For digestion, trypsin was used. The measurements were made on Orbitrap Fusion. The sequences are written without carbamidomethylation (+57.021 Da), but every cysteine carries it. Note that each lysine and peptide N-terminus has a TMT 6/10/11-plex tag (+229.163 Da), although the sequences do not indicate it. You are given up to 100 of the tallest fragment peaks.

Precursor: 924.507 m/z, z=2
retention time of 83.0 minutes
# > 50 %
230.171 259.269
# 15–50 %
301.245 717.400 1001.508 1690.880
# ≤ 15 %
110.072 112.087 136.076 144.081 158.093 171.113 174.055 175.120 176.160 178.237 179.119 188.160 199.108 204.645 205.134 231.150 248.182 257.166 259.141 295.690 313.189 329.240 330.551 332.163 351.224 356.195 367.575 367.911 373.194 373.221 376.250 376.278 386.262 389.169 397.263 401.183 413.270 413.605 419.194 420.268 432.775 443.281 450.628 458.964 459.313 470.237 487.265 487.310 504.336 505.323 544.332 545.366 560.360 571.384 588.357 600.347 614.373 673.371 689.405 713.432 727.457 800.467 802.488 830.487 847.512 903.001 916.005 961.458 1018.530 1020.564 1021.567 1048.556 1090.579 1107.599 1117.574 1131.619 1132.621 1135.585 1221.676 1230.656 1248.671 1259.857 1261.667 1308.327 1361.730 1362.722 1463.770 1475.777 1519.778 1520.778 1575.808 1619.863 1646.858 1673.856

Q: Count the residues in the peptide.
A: Its length is 14 residues.

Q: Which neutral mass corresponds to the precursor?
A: Mass (neutral) 1846.999 Da, computed as (m/z − 1.00728) × 2.

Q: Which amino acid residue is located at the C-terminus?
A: Arginine (R).

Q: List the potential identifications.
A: {"VGTTEIW[Dioxidation]SIINPTR": "probable, 90%"}

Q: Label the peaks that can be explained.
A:
- 112.087: imm. R-NH3
- 158.093: y1-NH3
- 175.120: y1
- 230.171: whole tag
- 259.141: y2-NH3
- 301.245: a1
- 329.240: b1
- 356.195: y3-NH3
- 373.221: y3
- 386.262: b2
- 389.169: internal GTTE
- 401.183: internal IW[Dioxidation]S-H2O
- 419.194: internal IW[Dioxidation]S
- 459.313: a3
- 470.237: y4-NH3
- 487.265: y4
- 487.310: b3
- 560.360: a4
- 588.357: b4
- 600.347: y5
- 689.405: a5
- 713.432: y6
- 717.400: b5
- 800.467: y7
- 802.488: a6
- 830.487: b6
- 916.005: prec-NH3^2+
- 1001.508: y8-NH3
- 1018.530: y8
- 1020.564: a7
- 1021.567: a7 iso1
- 1048.556: b7
- 1107.599: a8
- 1117.574: b8-H2O
- 1131.619: y9
- 1135.585: b8
- 1230.656: b9-H2O
- 1248.671: b9
- 1519.778: y13

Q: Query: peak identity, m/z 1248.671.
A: The signal at m/z 1248.671 is annotated b9: the first 9 residues (VGTTEIWSI), charge 1+.